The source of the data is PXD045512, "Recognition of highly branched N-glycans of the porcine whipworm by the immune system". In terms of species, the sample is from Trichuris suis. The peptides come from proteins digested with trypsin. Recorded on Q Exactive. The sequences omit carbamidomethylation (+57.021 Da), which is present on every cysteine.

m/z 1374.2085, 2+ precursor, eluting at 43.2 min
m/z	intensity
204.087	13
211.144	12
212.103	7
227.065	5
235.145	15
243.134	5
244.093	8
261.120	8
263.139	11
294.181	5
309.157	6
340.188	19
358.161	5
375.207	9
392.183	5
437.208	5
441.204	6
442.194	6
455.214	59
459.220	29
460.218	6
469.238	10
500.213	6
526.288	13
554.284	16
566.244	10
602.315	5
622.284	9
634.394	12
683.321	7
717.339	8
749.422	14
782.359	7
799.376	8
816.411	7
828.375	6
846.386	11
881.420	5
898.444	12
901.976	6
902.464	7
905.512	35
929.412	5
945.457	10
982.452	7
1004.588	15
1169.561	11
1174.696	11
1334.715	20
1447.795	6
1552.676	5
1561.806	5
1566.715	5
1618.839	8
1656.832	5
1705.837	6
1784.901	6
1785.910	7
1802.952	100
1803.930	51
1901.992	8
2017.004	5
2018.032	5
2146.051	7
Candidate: YVEPIEDVPSGNICGLVGVDQFLVK, probability 99%
Formula: C124H195N29O39S; Calculated mass: 2746.3888 Da; Share of listed intensity explained: 60%; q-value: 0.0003; Protein's organism: Trichuris suis
Annotated peaks: 1802.952 [y17] | 455.214 [int. PIED] | 905.512 [y8] | 1334.715 [y12] | 340.188 [int. EPI] | 554.284 [int. PIEDV] | 1004.588 [y9] | 235.145 [a2] | 749.422 [y6] | 634.394 [y5] | 211.144 [int. PI] | 1174.696 [y11] | 263.139 [b2] | 846.386 [b7] | 945.457 [b8] | 469.238 [int. PSGNI] | 244.093 [int. DQ] | 1618.839 [y15] | 1901.992 [y18] | 2146.051 [y20] | 1785.910 [y17-NH3] | 1447.795 [y13] | 901.976 [y17²⁺] | 828.375 [b7-H2O] | 1784.901 [y17-H2O] | 602.315 [b5] | 358.161 [int. IED] | 243.134 [int. IE] | 392.183 [b3] | 2017.004 [y19]